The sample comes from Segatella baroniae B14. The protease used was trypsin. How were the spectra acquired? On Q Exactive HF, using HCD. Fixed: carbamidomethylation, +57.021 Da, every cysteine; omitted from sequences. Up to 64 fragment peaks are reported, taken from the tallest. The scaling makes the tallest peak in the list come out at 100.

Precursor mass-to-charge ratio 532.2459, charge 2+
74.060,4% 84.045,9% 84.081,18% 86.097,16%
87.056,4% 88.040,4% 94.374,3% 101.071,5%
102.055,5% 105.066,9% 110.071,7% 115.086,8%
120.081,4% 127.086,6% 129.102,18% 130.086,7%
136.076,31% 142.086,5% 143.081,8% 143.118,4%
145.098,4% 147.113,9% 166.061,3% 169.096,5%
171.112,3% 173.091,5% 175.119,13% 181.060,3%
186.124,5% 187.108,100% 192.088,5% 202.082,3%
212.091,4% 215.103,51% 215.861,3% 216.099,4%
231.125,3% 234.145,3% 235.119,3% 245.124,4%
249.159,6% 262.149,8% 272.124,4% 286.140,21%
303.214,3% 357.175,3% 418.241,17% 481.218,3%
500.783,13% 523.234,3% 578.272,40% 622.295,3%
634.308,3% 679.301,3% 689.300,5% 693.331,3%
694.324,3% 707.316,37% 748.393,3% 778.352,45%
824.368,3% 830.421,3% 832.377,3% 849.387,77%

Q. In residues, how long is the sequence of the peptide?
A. Residues: 10.

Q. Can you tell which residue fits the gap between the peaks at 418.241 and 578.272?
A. Gap: 160.031 | Match: cysteine (C) with carbamidomethylation | Residue mass: 160.031

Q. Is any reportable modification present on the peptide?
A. No, there is none to report.

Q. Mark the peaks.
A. 187.108 = a2, 849.387 = y8, 215.103 = b2, 778.352 = y7, 578.272 = y5, 707.316 = y6, 286.140 = b3, 418.241 = y4, 175.119 = y1, 84.045 = imm(E-H2O), 262.149 = y2, 143.081 = internal-AA, 115.086 = internal-AA-CO, 102.055 = imm(E), 689.300 = y6-H2O, 272.124 = internal-AAE, 88.040 = a1, 245.124 = y2-NH3, 143.118 = internal-VA-CO, 357.175 = b4, 171.112 = internal-VA

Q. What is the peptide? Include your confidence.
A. DVAAECGVSR - 0.99

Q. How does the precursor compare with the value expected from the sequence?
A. A theoretical m/z of 532.2455 puts the error at +0.8 ppm.

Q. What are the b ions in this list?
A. b2, b3 and b4.

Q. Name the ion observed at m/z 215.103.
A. The identity of the m/z 215.103 peak is b2: the first 2 residues (DV), charge 1+.

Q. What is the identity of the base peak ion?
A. m/z 187.108: a2, the first 2 residues (DV), charge 1+, minus CO.